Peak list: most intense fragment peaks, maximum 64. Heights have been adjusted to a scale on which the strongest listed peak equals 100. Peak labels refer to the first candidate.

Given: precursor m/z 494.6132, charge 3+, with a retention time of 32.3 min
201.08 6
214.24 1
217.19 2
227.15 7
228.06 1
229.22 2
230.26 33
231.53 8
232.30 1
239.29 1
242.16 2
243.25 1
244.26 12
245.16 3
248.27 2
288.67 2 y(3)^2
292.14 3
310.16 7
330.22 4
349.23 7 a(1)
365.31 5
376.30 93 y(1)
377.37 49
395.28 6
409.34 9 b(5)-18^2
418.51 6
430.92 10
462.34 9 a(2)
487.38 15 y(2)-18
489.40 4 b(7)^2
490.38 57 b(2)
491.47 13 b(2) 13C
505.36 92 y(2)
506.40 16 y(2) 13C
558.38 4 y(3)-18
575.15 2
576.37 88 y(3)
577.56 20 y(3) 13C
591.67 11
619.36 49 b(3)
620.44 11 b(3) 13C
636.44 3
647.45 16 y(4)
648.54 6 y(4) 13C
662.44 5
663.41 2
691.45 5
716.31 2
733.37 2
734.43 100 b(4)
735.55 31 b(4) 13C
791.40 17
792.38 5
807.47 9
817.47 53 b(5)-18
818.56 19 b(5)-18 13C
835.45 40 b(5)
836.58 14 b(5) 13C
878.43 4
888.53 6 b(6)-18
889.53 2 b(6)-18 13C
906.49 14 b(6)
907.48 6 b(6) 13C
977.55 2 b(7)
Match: (+229.16)-FIEDTAAEK(+229.16)
Confidence: 99%
Alternative assignments: nothing close
Calculated monoisotopic mass: 1480.8179 Da
Error: -0.1 ppm
Explained intensity: 77%
Protein: Aminoacylase-1 (Acy1, Q99JW2)
Protein positions: 210-218
Neutral mass: 1480.818 Da
Order taken from the database: F1-I2

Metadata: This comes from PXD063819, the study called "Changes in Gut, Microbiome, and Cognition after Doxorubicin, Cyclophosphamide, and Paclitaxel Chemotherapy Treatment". The sample derives from Mus musculus. Digestion of the proteins employed trypsin. Recorded on Orbitrap Eclipse. The fragment scans are low resolution (about ±0.5 m/z).